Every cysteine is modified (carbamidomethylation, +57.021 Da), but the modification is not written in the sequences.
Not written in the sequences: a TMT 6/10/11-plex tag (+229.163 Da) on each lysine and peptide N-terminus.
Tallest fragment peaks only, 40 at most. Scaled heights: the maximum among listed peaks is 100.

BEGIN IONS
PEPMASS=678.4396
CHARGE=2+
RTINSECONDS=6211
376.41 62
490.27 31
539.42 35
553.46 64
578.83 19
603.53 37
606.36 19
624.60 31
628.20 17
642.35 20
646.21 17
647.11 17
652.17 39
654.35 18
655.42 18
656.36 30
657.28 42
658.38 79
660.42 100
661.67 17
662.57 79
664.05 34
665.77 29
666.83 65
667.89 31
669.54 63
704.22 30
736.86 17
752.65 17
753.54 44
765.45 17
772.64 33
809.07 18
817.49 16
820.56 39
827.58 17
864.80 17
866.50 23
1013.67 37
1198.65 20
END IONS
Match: LFITIYK, high, 99%
Formula: C62[13C]8H112N10[15N]2O14 | Precursor error: +1.2 ppm | Bonds covered: 5 of 6 | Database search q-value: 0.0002 | Order taken from the database: T4-I5
Labelled peaks:
mz,ion
376.41,y1
490.27,b2
539.42,y2
603.53,b3
669.54,precursor-H2O^2+
753.54,y4
817.49,b5
866.50,y5
1013.67,y6

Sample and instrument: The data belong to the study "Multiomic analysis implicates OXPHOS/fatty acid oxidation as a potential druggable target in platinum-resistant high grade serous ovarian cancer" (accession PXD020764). The sample was taken from Homo sapiens. Sample conditions: material: cells; health: high grade serous ovarian cancer; extract: acetyl-lysine peptide enrichment (acetylome); multiplexed conditions: cell line pairs (platinum-sensitive and resistant), carboplatin 8 h, 24 h or vehicle, plus bridge channel. Proteolytic enzyme: trypsin. The spectra come from Orbitrap Fusion, and fragmentation was by CID. Expect fragment mass errors of up to 0.5 m/z.